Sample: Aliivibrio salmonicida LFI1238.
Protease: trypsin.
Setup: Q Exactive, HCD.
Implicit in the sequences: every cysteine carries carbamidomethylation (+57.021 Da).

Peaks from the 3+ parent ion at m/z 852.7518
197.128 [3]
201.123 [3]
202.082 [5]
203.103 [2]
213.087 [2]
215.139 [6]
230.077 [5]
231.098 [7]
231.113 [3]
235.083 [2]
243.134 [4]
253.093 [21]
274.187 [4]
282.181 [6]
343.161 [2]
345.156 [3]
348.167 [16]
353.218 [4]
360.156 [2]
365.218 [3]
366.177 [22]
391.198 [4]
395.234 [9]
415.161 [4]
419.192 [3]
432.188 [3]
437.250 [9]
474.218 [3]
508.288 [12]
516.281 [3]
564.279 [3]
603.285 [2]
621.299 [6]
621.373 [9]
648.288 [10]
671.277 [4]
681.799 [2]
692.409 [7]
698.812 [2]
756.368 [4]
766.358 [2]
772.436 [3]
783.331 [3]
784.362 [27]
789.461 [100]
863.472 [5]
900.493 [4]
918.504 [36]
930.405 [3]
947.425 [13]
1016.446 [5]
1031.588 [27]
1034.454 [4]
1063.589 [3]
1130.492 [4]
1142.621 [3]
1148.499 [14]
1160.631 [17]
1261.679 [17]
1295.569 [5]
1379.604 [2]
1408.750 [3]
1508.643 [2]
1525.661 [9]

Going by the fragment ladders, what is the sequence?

Precursor at m/z 852.7518 and 3+, hence neutral mass 2555.234 Da.

The y series is read from the C-terminus and starts from water plus a proton (19.018):
y2 274.187: +255.169 = tentatively R + V, order unknown
y3 437.250: +163.063 = Y
y4 508.288: +71.038 = A
y5 621.373: +113.085 = L/I
y6 692.409: +71.036 = A
y7 789.461: +97.052 = P
y8 918.504: +129.043 = E
y9 1031.588: +113.084 = L/I
y10 1160.631: +129.043 = E
y11 1261.679: +101.048 = T
y12 1408.750: +147.071 = F
From the final y ion to the full peptide (MH+): 1147.49 = a gap (residues unknown)

b-ion series, N-terminus onward, starting at 1.007 (a proton):
b2 253.093: +252.086 = tentatively D + H, order unknown
b3 366.177: +113.084 = L/I
b5 564.279: +198.102 = tentatively P + T, order unknown
b6 621.299: +57.020 = G
b7 784.362: +163.063 = Y
b8 947.425: +163.063 = Y
b9 1034.454: +87.029 = S
b10 1148.499: +114.045 = N
b11 1295.569: +147.070 = F
b13 1525.661: +230.092 = tentatively E + T, or M + V, order unknown

From these steps alone: <gap 252.086>L<gap 198.102>GYYSNFTELEPALAY<gap 255.169>. I and L are not distinguished.

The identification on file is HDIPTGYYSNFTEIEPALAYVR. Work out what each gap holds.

The gap of 252.086 is HD, calculated 252.086.
The gap of 198.102 is PT, calculated 198.100.
The gap of 255.169 is VR, calculated 255.170.
Peptide mass: 2555.233 Da (calculated).

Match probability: 0.99
Peaks accounted for:
202.08,internal-SN
203.10,internal-TE-CO
213.09,internal-TE-H2O
215.14,internal-EI-CO
231.10,internal-TE
235.08,b2-H2O
243.13,internal-EI
253.09,b2
274.19,y2
282.18,internal-PAL
348.17,b3-H2O
353.22,internal-PALA
366.18,b3
395.23,y7 2+
419.19,internal-PTGY
437.25,y3
474.22,b8 2+
508.29,y4
516.28,internal-PALAY
564.28,b5
603.29,b6-H2O
621.30,b6
621.37,y5
648.29,b11 2+
692.41,y6
698.81,b12 2+
756.37,a7
766.36,b7-H2O
772.44,y7-NH3
784.36,b7
789.46,y7
900.49,y8-H2O
918.50,y8
947.43,b8
1016.45,b9-H2O
1031.59,y9
1034.45,b9
1130.49,b10-H2O
1142.62,y10-H2O
1148.50,b10
1160.63,y10
1261.68,y11
1295.57,b11
1408.75,y12
1508.64,b13-NH3
1525.66,b13